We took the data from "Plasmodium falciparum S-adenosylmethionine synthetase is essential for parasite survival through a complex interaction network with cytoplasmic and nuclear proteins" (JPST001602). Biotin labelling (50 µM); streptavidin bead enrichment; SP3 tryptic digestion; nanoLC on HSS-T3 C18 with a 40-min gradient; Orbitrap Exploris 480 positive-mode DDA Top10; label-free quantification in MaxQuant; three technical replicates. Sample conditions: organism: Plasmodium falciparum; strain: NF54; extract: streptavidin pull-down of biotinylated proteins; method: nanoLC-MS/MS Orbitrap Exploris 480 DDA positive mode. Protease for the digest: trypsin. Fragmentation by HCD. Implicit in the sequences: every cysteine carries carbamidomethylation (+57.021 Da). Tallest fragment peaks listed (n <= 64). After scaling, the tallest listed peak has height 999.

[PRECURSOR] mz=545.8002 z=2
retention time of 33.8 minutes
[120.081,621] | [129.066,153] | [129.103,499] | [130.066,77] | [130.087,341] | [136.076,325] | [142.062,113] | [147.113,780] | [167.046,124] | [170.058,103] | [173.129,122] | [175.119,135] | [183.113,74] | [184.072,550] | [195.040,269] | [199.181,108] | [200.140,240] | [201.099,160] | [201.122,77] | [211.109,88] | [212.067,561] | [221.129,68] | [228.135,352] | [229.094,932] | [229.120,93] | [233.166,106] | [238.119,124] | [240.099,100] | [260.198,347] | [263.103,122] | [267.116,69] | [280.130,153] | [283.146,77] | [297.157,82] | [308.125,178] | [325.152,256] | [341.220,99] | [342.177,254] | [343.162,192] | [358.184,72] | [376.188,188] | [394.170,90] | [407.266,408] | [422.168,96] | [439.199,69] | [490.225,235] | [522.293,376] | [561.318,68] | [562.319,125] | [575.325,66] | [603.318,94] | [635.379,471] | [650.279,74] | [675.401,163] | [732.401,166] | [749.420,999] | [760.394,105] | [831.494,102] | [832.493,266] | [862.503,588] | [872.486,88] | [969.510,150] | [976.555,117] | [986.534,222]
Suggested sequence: NNLNLDFLK, probability 99%
Modified residues: none; Formula: C49H79N13O15; Error: +3.7 ppm; Intensity explained: 63%; Neutral mass: 1089.586 Da; Order not shown by the fragments: none
Peak annotations: imm. F (120.081) | y1-18 (129.103) | y1-17 (130.087) | y1 (147.113) | int(NL-28) (200.140) | a2 (201.099) | int(LD-28) (201.122) | b2-17 (212.067) | int(NL) (228.135) | b2 (229.094) | int(LD) (229.120) | y2 (260.198) | int(DF) (263.103) | b3-17 (325.152) | int(LNL) (341.220) | b3 (342.177) | int(NLD) (343.162) | int(LDF) (376.188) | y3 (407.266) | b4-17 (439.199) | y4 (522.293) | y5 (635.379) | y6 (749.420) | y7 (862.503) | y8 (976.555)